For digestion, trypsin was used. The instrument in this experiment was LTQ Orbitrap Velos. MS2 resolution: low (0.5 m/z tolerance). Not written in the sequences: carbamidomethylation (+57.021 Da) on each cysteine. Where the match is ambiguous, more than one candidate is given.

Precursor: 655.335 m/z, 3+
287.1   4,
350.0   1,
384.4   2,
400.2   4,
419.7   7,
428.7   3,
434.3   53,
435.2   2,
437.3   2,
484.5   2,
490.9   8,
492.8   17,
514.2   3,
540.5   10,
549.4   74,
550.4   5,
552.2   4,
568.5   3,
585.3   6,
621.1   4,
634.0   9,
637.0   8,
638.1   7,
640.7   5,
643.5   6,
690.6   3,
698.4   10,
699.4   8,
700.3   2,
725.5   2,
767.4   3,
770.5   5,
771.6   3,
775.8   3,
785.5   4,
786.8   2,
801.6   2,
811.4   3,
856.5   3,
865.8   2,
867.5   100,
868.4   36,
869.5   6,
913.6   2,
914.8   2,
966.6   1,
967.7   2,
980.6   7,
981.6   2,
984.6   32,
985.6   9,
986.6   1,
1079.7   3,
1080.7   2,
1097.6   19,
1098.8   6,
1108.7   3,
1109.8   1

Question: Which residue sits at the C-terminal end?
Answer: Lysine, written K.

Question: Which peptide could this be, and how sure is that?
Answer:
1. LASQNALSAQLPAFCSSAK [99%]

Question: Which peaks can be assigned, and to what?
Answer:
  400.2 b4+
  419.7 b9-H2O++
  434.3 y8++
  490.9 y9++
  492.8 b10++
  514.2 b5+
  540.5 b11-H2O++
  549.4 b11++
  552.2 y5+
  585.3 b6+
  634.0 y12++
  690.6 y13++
  698.4 b7+
  767.4 b8-H2O+
  770.5 y7+
  771.6 y7+ isotope
  785.5 b8+
  856.5 b9+
  867.5 y8+
  868.4 y8+ isotope
  980.6 y9+
  981.6 y9+ isotope
  984.6 b10+
  985.6 b10+ isotope
  1097.6 b11+
  1098.8 b11+ isotope
  1108.7 y10+
  1109.8 y10+ isotope

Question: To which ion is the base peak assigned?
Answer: m/z 867.5, ion y8+, the last 8 residues (PAFCSSAK), charge 1+.

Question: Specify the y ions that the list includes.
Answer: y5, y7, y8, y9, y10, y12 and y13.

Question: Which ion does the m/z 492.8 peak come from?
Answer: The ion b10++ gives the peak at m/z 492.8; it corresponds to the first 10 residues (LASQNALSAQ), charge 2+.

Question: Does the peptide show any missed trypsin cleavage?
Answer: No, none.